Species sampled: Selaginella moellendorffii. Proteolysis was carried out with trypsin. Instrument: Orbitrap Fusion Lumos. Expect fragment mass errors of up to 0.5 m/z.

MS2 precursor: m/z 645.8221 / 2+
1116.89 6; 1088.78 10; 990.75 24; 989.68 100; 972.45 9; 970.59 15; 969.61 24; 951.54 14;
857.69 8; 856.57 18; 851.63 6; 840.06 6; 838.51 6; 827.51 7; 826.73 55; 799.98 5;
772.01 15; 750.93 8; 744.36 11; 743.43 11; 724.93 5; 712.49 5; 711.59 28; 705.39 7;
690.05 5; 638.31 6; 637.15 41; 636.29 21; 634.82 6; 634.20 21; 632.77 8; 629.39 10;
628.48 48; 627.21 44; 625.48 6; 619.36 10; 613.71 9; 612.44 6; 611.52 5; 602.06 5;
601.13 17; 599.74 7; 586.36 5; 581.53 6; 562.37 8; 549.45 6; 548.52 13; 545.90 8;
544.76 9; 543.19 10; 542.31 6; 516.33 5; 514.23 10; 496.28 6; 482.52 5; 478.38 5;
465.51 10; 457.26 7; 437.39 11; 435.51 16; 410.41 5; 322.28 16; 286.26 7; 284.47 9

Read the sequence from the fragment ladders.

The precursor sits at m/z 645.8221 with charge 2+, so the neutral mass is 1289.630 Da.

The y series goes from the C-terminus, and its starting value is water plus a proton (19.018):
y2 322.28: +303.26 = possibly F + R, or M(+15.99) + R
y3 435.51: +113.23 = L/I
y4 548.52: +113.01 = L/I
y5 711.59: +163.07 = Y
y6 826.73: +115.14 = D
y7 989.68: +162.95 = Y
y8 1088.78: +99.10 = V
Spacing between the final y ion and MH+: 201.86 = possibly A + M, or C + V, or D + S, or T + T

b series, read from the N-terminus, starting from a proton (1.007):
b 743.43: +742.42 = a gap, not read here
b 856.57: +113.14 = L/I
b 969.61: +113.04 = L/I
Whole peptide (MH+, less water) minus the last b ion: 303.02 = possibly F + R, or M(+15.99) + R

From these steps alone: <201.86>VYDYLL<303.26>. Read L as L or I.

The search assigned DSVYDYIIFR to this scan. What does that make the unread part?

DS weighs 202.059, for the gap of 201.86.
FR weighs 303.170, for the gap of 303.26.
The peptide's calculated mass is 1289.629 Da.

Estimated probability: 99%
Annotation: 989.68 = y7, 826.73 = y6, 637.15 = prec-H2O++, 711.59 = y5, 990.75 = y7 13C, 969.61 = b8, 856.57 = b7, 322.28 = y2, 435.51 = y3, 970.59 = b8 13C, 951.54 = b8-H2O, 548.52 = y4, 437.39 = a4, 743.43 = b6, 1088.78 = y8, 857.69 = b7 13C, 562.37 = b5-H2O, 838.51 = b7-H2O, 549.45 = y4 13C, 712.49 = y5 13C